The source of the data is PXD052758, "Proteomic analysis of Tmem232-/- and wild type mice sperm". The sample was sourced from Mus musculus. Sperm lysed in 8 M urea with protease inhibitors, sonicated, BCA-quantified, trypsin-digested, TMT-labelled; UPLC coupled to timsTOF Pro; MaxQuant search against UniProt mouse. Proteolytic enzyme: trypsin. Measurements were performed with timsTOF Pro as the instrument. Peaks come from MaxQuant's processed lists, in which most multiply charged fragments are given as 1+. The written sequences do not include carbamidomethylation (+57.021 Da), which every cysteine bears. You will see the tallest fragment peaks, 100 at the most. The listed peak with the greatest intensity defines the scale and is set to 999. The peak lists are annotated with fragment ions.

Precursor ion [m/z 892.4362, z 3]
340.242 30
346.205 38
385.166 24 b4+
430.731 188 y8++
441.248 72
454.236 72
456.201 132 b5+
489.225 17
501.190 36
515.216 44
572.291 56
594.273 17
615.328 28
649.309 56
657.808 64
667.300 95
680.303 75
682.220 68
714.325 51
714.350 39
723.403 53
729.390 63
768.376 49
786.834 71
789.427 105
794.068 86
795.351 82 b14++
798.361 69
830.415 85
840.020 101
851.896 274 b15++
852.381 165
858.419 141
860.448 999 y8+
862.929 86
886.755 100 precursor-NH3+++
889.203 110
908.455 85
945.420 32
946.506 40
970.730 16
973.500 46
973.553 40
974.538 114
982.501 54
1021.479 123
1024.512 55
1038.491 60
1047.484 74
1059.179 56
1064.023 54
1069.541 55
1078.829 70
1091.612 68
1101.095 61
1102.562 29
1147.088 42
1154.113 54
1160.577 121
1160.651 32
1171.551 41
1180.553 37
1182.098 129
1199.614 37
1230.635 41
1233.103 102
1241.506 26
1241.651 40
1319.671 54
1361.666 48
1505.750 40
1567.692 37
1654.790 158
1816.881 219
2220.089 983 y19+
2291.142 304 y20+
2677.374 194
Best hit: DPTAAPYVFHDDPYLIPTSALESR
How sure: low